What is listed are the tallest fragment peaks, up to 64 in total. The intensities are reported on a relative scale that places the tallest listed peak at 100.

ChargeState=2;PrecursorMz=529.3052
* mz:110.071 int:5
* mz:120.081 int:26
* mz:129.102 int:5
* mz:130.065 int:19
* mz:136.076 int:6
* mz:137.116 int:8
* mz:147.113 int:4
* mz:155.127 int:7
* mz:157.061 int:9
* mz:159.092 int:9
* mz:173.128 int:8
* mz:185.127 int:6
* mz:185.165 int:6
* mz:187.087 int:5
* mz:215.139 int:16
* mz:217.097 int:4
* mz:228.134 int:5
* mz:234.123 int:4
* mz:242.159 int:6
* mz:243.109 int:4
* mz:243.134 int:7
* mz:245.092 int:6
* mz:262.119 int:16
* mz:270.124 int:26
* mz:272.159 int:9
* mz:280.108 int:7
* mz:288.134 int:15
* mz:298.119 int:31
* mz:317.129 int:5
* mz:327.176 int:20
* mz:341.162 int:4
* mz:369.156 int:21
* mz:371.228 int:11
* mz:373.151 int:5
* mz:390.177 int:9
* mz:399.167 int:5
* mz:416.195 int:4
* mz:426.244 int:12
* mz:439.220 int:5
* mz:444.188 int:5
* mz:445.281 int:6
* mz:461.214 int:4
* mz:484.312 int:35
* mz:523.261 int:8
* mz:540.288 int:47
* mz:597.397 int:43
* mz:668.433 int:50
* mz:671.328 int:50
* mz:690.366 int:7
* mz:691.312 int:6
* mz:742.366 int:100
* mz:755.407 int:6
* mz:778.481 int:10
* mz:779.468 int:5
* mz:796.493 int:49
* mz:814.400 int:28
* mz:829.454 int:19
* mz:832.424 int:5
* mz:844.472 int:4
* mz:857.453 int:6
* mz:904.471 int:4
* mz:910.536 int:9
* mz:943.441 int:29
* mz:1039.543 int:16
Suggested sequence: FNQAILVSR[+10.0083] 0.99
Mods: a heavy SILAC label on R9; Elemental formula: C41[13C]6H78N10[15N]4O13; Error: +0.3 ppm; Share of listed intensity explained: 32%; Bonds covered: 8 of 8; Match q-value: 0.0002; Source protein: Lysophospholipid acyltransferase LPCAT4 (LPCAT4, Q643R3); Position in protein: 164-172; Precursor neutral mass: 1056.596 Da; Order not fixed by the main ion series: none
Peaks accounted for:
668.433 y6
796.493 y7
597.397 y5
484.312 y4
120.081 imm F
262.119 b2
371.228 y3
778.481 y7-H2O
910.536 y8
272.159 y2
390.177 b3
245.092 b2-NH3
185.127 y1
373.151 b3-NH3
444.188 b4-NH3
779.468 y7-NH3
234.123 a2
461.214 b4

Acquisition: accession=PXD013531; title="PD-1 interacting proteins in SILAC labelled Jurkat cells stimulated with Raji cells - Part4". Sample origin: Homo sapiens. The sample: strain: Jurkat T cells with heavy-labelled Raji B cells; material: PD-1-OST affinity-purified complexes from cell lysate; extract: Strep-Tactin affinity purification. Protease used: trypsin. Measurements were performed with Orbitrap Fusion Lumos as the instrument. These are deconvoluted peaks, so an ion of higher charge, the precursor included, can appear at its 1+ m/z.